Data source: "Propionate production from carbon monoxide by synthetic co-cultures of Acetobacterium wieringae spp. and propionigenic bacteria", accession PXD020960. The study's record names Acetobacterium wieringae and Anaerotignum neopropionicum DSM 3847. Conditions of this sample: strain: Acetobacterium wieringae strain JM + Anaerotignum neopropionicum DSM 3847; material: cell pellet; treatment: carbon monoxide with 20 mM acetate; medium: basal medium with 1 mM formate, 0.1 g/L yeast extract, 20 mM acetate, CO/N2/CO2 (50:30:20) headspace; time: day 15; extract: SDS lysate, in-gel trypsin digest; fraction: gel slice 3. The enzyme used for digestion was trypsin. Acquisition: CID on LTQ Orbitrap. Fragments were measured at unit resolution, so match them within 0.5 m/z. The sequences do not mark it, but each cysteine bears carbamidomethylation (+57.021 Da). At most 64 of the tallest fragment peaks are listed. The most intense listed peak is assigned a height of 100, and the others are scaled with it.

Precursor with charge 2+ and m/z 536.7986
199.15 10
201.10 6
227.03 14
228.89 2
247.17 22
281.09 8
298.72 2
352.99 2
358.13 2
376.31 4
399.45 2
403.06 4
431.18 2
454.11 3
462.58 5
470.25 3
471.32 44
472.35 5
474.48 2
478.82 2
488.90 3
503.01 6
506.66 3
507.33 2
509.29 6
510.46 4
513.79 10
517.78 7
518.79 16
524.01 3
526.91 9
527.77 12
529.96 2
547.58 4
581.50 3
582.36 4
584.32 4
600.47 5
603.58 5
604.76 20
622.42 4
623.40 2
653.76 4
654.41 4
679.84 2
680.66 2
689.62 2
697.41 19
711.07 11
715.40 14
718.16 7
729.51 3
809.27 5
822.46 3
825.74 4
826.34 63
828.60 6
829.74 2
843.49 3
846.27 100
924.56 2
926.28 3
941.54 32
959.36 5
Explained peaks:
y2 247.17
y6 718.16
y7 846.27
y8 959.36
b2 227.03
b4 470.25
b5 584.32
b6 697.41
b7 826.34
b8 941.54
y3-H2O 358.13
b7-NH3 809.27
a2 199.15
b8++ or y8-H2O++ 471.32
parent-H2O++ 527.77
Hits:
1) LIKDNLEDI (prob. 99%)
Formula: C47H81N11O17
Cleavages seen: 8 of 8
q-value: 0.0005
Protein's organism: Acetobacterium wieringae
Neutral mass: 1071.583 Da
Residues whose order the peaks leave open: none